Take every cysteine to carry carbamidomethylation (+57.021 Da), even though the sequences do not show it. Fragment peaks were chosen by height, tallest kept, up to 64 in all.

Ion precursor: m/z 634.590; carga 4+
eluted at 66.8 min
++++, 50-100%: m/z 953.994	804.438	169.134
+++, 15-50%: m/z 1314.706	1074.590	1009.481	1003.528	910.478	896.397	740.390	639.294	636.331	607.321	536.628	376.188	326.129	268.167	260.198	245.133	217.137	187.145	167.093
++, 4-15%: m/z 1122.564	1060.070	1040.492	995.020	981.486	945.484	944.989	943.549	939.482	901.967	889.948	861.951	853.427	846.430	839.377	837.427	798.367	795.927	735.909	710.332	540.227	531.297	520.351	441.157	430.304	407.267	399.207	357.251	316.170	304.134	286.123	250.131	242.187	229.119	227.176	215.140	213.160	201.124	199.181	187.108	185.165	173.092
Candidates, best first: {"LMATIVSPDHRPQMATVRPGVMK": "almost certain, 99%"}
Molecular formula: C109H187N33O30S3; Matched intensity: 51%; Bonds covered: 11 of 22; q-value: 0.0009; Protein: Electron transfer flavoprotein FAD-binding domain protein (etfA, D5RDU7); Species: Fusobacterium nucleatum
Assignments:
* 531.297 = y5
* 1314.706 = y12
* 735.909 = y13++
* 804.438 = y14++
* 536.628 = y14+++
* 861.951 = y15++
* 910.478 = y16++
* 607.321 = y16+++
* 953.994 = y17++
* 636.331 = y17+++
* 1003.528 = y18++
* 1060.070 = y19++
* 245.133 = b2
* 316.170 = b3
* 795.927 = y14-NH3++
* 901.967 = y16-NH3++
* 944.989 = y17-H2O++
* 945.484 = y17-NH3++
* 995.020 = y18-NH3++
* 399.207 = b4-H2O
* 217.137 = a2
* 173.092 = internal AT
* 185.165 = internal IV-CO
* 187.108 = internal VS
* 187.145 = internal TI-CO
* 201.124 = internal TV
* 213.160 = internal IV
* 215.140 = internal TI
* 286.123 = internal MAT-H2O
* 304.134 = internal MAT

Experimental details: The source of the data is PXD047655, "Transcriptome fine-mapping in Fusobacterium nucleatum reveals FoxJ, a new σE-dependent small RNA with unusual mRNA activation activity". Sample from Fusobacterium nucleatum subsp. nucleatum ATCC 23726. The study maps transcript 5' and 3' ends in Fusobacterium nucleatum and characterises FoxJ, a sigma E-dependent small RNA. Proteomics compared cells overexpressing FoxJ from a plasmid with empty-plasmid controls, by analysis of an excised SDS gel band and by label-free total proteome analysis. Conditions of this sample: strain: ATCC 23726; material: cells; genome: NZ_CP028109.1. The digest was prepared with trypsin. MS2 spectra: HCD, acquired on Orbitrap Fusion.